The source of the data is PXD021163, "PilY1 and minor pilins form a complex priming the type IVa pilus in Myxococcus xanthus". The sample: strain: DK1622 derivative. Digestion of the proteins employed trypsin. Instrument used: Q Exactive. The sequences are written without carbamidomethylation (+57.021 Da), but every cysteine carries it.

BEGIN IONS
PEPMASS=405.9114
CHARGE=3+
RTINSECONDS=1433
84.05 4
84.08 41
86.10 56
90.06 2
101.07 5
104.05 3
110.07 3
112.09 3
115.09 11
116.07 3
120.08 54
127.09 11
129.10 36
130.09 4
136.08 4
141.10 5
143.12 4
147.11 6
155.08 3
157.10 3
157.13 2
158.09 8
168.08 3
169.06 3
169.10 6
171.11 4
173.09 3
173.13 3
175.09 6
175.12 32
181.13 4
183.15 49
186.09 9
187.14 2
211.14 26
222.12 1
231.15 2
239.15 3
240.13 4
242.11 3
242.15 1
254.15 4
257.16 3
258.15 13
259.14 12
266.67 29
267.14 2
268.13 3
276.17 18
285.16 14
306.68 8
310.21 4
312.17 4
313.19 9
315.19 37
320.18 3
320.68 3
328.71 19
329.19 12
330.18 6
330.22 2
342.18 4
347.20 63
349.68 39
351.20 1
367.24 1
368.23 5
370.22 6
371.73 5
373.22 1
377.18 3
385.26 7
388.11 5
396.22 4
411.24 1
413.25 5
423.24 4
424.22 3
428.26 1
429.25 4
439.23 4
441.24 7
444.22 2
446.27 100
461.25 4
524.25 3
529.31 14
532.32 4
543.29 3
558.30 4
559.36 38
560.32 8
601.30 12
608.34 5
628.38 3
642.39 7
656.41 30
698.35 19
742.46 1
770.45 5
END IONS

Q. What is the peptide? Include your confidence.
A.
  FKQGVPLVATR [0.98]

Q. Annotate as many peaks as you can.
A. {"immonium Q-NH3": 84.05, "immonium K-NH3": 84.08, "immonium L/I": 86.10, "immonium Q": 101.07, "immonium R-NH3": 112.09, "immonium F": 120.08, "int GV-CO": 129.10, "int VA-CO": 143.12, "int AT-H2O": 155.08, "int GV": 157.10, "y1-NH3": 158.09, "int VA": 171.11, "int AT": 173.09, "y1": 175.12, "int PL-CO": 183.15, "int QG": 186.09, "int PL": 211.14, "b4-H2O 2+": 222.12, "int GVP": 254.15, "int KQ": 257.16, "y2-H2O": 258.15, "b2": 276.17, "int QGV": 285.16, "int VPL": 310.21, "b6-H2O 2+": 320.18, "b6-NH3 2+": 320.68, "y6 2+": 328.71, "b6 2+": 329.19, "y3-NH3": 330.18, "y3": 347.20, "int GVPL": 367.24, "int KQGV": 413.25, "y4-H2O": 428.26, "y4-NH3": 429.25, "b4-NH3": 444.22, "y4": 446.27, "b4": 461.25, "a5": 532.32, "b5-NH3": 543.29, "y5": 559.36, "b5": 560.32, "y6": 656.41, "a7": 742.46, "b7": 770.45}

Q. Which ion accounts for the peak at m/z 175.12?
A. The identity of the m/z 175.12 peak is y1: the last residue (R), charge 1+.

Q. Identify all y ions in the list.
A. y1, y3, y4, y5 and y6.

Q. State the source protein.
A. Cell surface protein (MXAN_4442, Q1D410), residues 472 to 482.